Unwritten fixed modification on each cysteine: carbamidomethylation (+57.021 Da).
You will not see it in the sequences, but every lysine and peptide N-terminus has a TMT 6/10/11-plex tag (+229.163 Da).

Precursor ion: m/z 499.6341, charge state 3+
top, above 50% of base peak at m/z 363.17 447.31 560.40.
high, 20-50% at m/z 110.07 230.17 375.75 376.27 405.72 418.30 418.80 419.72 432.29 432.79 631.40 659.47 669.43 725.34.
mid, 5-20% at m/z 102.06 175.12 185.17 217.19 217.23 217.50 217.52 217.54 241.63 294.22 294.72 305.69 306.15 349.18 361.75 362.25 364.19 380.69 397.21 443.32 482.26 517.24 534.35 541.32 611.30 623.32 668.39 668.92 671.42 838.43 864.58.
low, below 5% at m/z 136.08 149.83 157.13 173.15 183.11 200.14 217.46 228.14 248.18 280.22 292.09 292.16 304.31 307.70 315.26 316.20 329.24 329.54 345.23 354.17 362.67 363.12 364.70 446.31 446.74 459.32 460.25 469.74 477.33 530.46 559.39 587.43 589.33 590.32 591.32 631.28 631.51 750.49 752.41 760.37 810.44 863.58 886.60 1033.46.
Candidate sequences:
#1 DHENIVIAK, probability 99%
Modifications: only the fixed ones
Formula: C61[13C]8H115N15[15N]2O19
Calculated monoisotopic mass: 1495.8764 Da
Mass error: +2.7 ppm
Share of listed intensity explained: 42%
Bonds covered: 7 of 8
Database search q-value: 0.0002
Source protein: Protein disulfide-isomerase (P4hb, P04785)
Residues: 418-426
Species: Rattus norvegicus
Precursor neutral mass: 1495.880 Da
Marked peaks: 102.06 (imm. E), 110.07 (imm. H), 230.17 (intact tag), 241.63 (b2(2+)), 306.15 (b3(2+)), 354.17 (b4-H2O(2+)), 363.17 (b4(2+)), 376.27 (y1), 419.72 (b5(2+)), 447.31 (y2), 482.26 (b2), 560.40 (y3), 611.30 (b3), 659.47 (y4), 725.34 (b4), 838.43 (b5), 886.60 (y6)

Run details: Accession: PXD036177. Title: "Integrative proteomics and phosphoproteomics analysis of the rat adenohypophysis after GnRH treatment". The analysed material came from Rattus norvegicus. Experimental condition: material: adenohypophysis; multiplexed conditions: negative control and GnRH (gonadorelin) treated. Peptides were produced with trypsin as the protease. Mass spectrometer: Q Exactive HF. Fragmentation method: HCD.